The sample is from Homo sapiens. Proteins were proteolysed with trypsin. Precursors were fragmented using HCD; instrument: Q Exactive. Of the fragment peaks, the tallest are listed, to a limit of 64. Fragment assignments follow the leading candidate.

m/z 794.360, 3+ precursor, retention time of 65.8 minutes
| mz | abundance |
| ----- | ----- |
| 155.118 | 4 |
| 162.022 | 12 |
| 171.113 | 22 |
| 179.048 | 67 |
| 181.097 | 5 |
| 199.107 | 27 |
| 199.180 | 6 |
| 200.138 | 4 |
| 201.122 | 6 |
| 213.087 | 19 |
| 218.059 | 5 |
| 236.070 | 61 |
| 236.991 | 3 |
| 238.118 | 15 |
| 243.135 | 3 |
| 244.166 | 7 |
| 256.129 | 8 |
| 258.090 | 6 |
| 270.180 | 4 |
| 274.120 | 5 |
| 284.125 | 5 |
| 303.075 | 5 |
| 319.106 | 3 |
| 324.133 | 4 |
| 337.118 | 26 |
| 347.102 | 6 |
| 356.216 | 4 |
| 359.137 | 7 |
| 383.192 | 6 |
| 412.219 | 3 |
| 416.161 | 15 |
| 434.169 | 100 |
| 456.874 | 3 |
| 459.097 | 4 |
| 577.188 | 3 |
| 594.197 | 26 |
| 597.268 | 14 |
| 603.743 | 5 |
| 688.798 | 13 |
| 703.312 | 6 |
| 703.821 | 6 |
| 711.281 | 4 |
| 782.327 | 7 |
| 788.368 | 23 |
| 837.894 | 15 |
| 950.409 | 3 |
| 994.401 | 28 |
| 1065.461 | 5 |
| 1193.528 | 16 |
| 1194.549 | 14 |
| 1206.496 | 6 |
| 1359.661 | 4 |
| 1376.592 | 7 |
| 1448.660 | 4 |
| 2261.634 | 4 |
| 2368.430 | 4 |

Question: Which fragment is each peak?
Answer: [(171.11, "internal LG"), (179.05, "y1"), (181.10, "internal PT-H2O"), (199.11, "internal PT"), (200.14, "b2"), (213.09, "internal PD"), (218.06, "y2-H2O"), (236.07, "y2"), (238.12, "internal PTG-H2O"), (256.13, "internal PTG"), (258.09, "internal C[Carbamidomethyl]P"), (270.18, "internal LGV"), (274.12, "internal C[Carbamidomethyl]L"), (284.13, "internal APD"), (319.11, "y3-H2O"), (337.12, "y3"), (359.14, "internal C[Carbamidomethyl]PT"), (383.19, "internal PDLG"), (412.22, "b4"), (416.16, "y4-H2O"), (434.17, "y4"), (594.20, "y5"), (597.27, "b12^2"), (703.31, "b14^2"), (788.37, "b16^2"), (837.89, "b17^2"), (1193.53, "b12")]

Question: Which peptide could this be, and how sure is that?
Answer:
1. KAPDAGGC[Carbamidomethyl]LHADPDLGVLC[Carbamidomethyl]PTGC[Carbamidomethyl] (high)

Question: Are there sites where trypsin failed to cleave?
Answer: 1, on the C-terminal side of K1.

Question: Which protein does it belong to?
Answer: Fibrinogen beta chain (FGB, P02675), residues 88 to 110.